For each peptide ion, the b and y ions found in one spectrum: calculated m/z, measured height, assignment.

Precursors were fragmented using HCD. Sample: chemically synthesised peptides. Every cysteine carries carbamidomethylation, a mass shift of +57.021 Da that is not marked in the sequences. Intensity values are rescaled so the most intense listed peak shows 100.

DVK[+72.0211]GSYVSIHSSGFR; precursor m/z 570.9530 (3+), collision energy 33
175.119 31 y1
215.103 15 b2
322.187 2 y2
345.670 27 y6^2+
379.209 5 y3
402.212 6 y7^2+
415.219 20 b3
445.728 14 y8^2+
466.241 15 y4
495.262 13 y9^2+
553.273 58 y5
576.793 9 y10^2+
620.309 12 y11^2+
648.820 34 y12^2+
690.332 86 y6
748.878 17 y13^2+
803.416 23 y7
890.448 100 y8
989.516 32 y9
1152.580 11 y10
1239.612 7 y11
1296.633 9 y12

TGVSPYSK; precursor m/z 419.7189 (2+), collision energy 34
147.113 28 y1
159.076 15 b2
234.145 100 y2
345.177 7 b4

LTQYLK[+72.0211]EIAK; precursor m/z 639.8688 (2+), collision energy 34
147.113 51 y1
215.139 26 b2
218.150 25 y2
330.700 1 y5^2+
331.234 20 y3
343.198 9 b3
387.242 7 y6^2+
460.277 38 y4
506.261 5 b4
583.327 12 y9^2+
660.393 69 y5
773.477 70 y6
936.540 100 y7
948.504 2 b7
1064.599 31 y8
1165.646 18 y9

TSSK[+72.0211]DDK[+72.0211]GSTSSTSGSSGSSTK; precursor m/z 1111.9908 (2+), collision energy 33
335.193 24 y3
479.246 55 y5
566.278 48 y6
710.332 45 y8
797.364 41 y9
898.411 37 y10
985.443 39 y11
1072.475 72 y12
1173.523 33 y13
1317.576 100 y15

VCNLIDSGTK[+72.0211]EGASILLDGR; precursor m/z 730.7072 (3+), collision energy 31
175.119 10 y1
232.140 87 y2
287.171 3 y5^2+
343.713 4 y6^2+
347.167 30 y3
460.251 46 y4
487.233 5 b4
573.336 91 y5
580.784 1 b10^2+
615.838 3 y11^2+
673.816 4 b12^2+
686.420 29 y6
738.389 1 y14^2+
773.452 79 y7
844.489 18 y8
852.444 1 y16^2+
859.398 5 b8
901.510 100 y9
960.445 4 b9
1030.553 50 y10
1046.023 2 y19^2+
1160.562 1 b10
1230.669 8 y11
1331.717 3 y12
1388.738 1 y13
1475.770 1 y14

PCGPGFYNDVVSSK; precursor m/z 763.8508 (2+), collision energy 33
147.113 66 y1
234.145 35 y2
258.091 100 b2
315.112 44 b3
321.177 73 y3
519.314 17 y5
606.798 19 y11^2+
616.255 19 b6
634.341 15 y6
748.384 20 y7
779.318 9 b7
911.447 31 y8
1008.388 12 b9
1058.515 17 y9
1115.537 63 y10
1212.589 17 y11
1269.611 24 y12

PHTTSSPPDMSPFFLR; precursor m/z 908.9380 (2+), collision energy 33
175.119 18 y1
235.119 100 b2
288.203 5 y2
336.167 9 b3
603.802 8 y10^2+
679.393 6 y5
860.412 5 y15^2+
897.465 34 y7
1109.545 14 y9
1206.598 64 y10
1293.630 27 y11
1380.662 16 y12
1481.709 27 y13
1582.757 34 y14

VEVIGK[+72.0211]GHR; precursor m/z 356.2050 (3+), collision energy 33
156.593 1 y2^2+
175.119 23 y1
185.103 1 y3^2+
229.118 21 b2
285.161 5 y4^2+
312.178 6 y2
313.672 7 y5^2+
328.187 1 b3
369.199 27 y3
370.214 5 y6^2+
419.748 1 y7^2+
569.315 10 y4
626.337 100 y5
739.421 36 y6
838.489 1 y7

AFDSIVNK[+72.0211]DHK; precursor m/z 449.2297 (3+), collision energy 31
147.113 100 y1
200.103 1 y3^2+
219.113 25 b2
284.172 30 y2
334.140 8 b3
357.182 5 y5^2+
399.199 15 y3
406.717 18 y6^2+
421.172 7 b4
463.259 3 y7^2+
506.775 20 y8^2+
564.288 57 y9^2+
599.315 12 y4
637.822 13 y10^2+
713.358 64 y5
812.426 59 y6
925.510 5 y7
1012.542 5 y8
1127.569 2 y9

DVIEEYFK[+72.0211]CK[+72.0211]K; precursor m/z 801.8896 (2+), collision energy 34
147.113 19 y1
215.103 100 b2
328.187 33 b3
347.229 45 y2
457.229 15 b4
586.272 11 b5
749.335 4 b6

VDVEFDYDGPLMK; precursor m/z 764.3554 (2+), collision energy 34
147.113 23 y1
215.103 85 b2
278.153 24 y2
314.171 31 b3
391.237 3 y3
443.214 11 b4
488.290 22 y4
545.312 100 y5
660.339 23 y6
823.402 41 y7
938.429 52 y8
1085.497 82 y9
1214.540 47 y10
1313.608 17 y11
1428.635 10 y12